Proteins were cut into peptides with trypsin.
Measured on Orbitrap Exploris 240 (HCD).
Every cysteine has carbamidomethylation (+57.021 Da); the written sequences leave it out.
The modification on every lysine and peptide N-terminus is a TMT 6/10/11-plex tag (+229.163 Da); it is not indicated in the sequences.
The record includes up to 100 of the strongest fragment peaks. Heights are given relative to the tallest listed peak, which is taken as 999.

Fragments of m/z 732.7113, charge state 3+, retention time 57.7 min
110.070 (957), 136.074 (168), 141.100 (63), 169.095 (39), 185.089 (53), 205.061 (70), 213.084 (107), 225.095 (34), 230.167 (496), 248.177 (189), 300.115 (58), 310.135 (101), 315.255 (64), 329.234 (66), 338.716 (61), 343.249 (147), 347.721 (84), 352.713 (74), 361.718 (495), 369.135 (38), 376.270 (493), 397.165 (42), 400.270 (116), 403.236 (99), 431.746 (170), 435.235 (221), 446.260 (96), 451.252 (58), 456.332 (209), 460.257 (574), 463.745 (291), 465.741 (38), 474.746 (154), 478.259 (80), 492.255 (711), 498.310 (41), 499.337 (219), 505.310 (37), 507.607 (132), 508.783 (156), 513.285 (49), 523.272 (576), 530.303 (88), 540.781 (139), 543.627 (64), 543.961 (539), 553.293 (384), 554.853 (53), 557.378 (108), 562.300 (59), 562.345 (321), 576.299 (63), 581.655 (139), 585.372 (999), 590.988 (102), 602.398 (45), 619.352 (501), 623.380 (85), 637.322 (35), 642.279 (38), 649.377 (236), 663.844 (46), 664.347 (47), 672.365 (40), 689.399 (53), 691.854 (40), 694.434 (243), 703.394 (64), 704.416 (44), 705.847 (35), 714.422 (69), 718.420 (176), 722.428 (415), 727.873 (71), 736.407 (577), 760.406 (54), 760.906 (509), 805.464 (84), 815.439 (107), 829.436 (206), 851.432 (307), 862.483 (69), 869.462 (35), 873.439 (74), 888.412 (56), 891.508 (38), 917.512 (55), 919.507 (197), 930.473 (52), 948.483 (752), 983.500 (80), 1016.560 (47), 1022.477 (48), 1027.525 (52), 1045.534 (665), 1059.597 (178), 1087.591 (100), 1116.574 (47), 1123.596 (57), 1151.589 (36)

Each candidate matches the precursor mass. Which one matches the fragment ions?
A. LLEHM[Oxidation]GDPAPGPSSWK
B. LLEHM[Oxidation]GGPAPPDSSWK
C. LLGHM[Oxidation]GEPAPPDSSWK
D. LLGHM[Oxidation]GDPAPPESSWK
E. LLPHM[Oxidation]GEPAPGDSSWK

LLEHM[Oxidation]GGPAPPDSSWK, choice B. Tally of matched b and y ions: 13 for A, 23 for B, 17 for C, 6 for D and 7 for E.

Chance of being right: 99%
Ion assignments: 110.070 [imm(H)] | 141.100 [internal-PA-CO] | 169.095 [internal-PA] | 185.089 [internal-PD-CO] | 205.061 [internal-M[Oxidation]G] | 213.084 [internal-PD] | 230.167 [cleaved tag] | 300.115 [internal-PDS] | 310.135 [internal-PPD] | 315.255 [a1+] | 343.249 [b1+] | 352.713 [b4-H2O++] | 361.718 [b4++] | 376.270 [y1+] | 397.165 [internal-PPDS] | 435.235 [b5++] | 456.332 [b2+] | 463.745 [b6++] | 465.741 [y6-H2O++] | 474.746 [y6++] | 492.255 [b7++] | 523.272 [y7++] | 540.781 [b8++] | 557.378 [a3+] | 562.345 [y2+] | 576.299 [b9++] | 585.372 [b3+] | 649.377 [y3+] | 694.434 [a4+] | 704.416 [b4-H2O+] | 722.428 [b4+] | 736.407 [y4+] | 805.464 [b5-CH4SO+] | 851.432 [y5+] | 862.483 [b6-CH4SO+] | 869.462 [b5+] | 919.507 [b7-CH4SO+] | 930.473 [y6-H2O+] | 948.483 [y6+] | 983.500 [b7+] | 1016.560 [b8-CH4SO+] | 1027.525 [y7-H2O+] | 1045.534 [y7+] | 1087.591 [b9-CH4SO+] | 1116.574 [y8+] | 1123.596 [a9+] | 1151.589 [b9+]